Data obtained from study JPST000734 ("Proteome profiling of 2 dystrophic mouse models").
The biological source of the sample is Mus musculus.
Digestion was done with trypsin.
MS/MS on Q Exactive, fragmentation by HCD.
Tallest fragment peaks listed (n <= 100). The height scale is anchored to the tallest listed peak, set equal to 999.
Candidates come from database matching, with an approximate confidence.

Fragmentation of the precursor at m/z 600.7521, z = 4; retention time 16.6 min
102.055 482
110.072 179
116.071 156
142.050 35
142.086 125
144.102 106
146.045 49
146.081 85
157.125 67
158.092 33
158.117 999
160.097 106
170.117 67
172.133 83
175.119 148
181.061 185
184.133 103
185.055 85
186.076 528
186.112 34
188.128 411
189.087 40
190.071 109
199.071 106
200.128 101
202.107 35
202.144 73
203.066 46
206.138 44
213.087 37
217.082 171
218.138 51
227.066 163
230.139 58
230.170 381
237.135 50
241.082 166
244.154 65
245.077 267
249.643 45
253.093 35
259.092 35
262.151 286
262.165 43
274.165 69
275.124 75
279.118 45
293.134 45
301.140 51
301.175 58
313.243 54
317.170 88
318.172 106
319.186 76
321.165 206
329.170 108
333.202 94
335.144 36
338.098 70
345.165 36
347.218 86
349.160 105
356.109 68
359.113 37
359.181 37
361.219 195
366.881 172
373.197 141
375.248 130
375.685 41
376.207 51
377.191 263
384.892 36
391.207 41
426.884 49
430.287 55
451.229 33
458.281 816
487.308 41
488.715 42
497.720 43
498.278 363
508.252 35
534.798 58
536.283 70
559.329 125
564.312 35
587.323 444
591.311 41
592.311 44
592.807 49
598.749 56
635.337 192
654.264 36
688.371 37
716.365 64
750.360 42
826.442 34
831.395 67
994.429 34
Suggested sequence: [TMT6plex]-K[Succinyl]EEDEDESDEDDHHVSR - 90%
Modified residues: a TMT 6/10/11-plex tag on the N-terminus and succinylation on K1 | Mass error: -1.8 ppm | Backbone bonds with an ion: 12 of 16 | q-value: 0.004 | Order not shown by the fragments: E5-E7, S8-D9, E10-D11
Labelled peaks:
ion	m/z
b1	458.281
Imm-E	102.055
b2	587.323
intact tag	230.170
y4	498.278
y2	262.151
y3	361.219
y5	635.337
Imm-H	110.072
y1	175.119
a2	559.329
y5++	318.172
b4	831.395
b3	716.365
y10++	598.749
a1	430.287
y4++	249.643
y8++	497.720
y8-H2O++	488.715
y6	750.360
y6++	375.685
a3	688.371
y11-H2O++	654.264
y8	994.429
y1-NH3	158.092